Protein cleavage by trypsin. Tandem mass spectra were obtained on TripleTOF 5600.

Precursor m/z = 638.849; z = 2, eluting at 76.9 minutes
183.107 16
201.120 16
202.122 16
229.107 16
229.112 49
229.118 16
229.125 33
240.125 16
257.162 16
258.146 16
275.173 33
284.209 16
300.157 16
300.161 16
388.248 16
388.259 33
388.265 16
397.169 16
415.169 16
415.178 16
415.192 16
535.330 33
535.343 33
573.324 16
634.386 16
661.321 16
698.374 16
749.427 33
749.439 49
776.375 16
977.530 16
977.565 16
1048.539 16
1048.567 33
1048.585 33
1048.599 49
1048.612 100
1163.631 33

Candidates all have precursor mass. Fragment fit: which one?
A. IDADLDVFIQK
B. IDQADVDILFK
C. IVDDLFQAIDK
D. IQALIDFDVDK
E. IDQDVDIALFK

Result: A, IDADLDVFIQK.

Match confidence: 0.99
Annotation: 201.120 = a2; 229.118 = b2; 257.162 = y2-H2O; 258.146 = y2-NH3; 275.173 = y2; 300.157 = b3; 388.259 = y3; 397.169 = b4-H2O; 415.178 = b4; 535.330 = y4; 634.386 = y5; 749.427 = y6; 977.530 = y8; 1048.567 = y9